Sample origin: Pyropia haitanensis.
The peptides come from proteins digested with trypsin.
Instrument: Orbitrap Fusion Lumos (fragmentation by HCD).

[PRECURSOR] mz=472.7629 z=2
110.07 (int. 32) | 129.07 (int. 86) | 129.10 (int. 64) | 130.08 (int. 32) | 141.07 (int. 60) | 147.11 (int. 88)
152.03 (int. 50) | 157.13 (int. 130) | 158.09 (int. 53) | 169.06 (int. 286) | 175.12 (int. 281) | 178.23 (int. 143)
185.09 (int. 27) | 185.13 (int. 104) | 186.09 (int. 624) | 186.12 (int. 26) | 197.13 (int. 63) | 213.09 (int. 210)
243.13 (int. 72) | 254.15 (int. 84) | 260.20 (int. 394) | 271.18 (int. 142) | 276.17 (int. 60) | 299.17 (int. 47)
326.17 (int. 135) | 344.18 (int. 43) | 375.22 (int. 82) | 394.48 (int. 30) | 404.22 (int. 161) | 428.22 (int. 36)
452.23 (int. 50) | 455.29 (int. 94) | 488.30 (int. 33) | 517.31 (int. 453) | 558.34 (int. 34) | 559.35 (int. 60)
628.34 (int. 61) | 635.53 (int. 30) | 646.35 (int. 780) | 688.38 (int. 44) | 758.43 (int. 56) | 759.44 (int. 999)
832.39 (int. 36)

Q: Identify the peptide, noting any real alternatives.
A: {"GQIEIQTR": "99%"}

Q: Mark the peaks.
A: y1 at 175.12, y2 at 276.17, y3 at 404.22, y4 at 517.31, y5 at 646.35, y6 at 759.44, b2 at 186.09, b3 at 299.17, b4 at 428.22, y5-H2O at 628.34, b2-NH3 at 169.06, a2 at 158.09, a3 at 271.18, internal IE at 243.13

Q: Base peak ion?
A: m/z 759.44: y6, the last 6 residues (IEIQTR), charge 1+.

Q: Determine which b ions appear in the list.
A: b2, b3 and b4.

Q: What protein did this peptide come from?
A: Uncharacterized protein (I4F81_001119, A0ACC3BL26, Pyropia yezoensis), residues 147 to 154.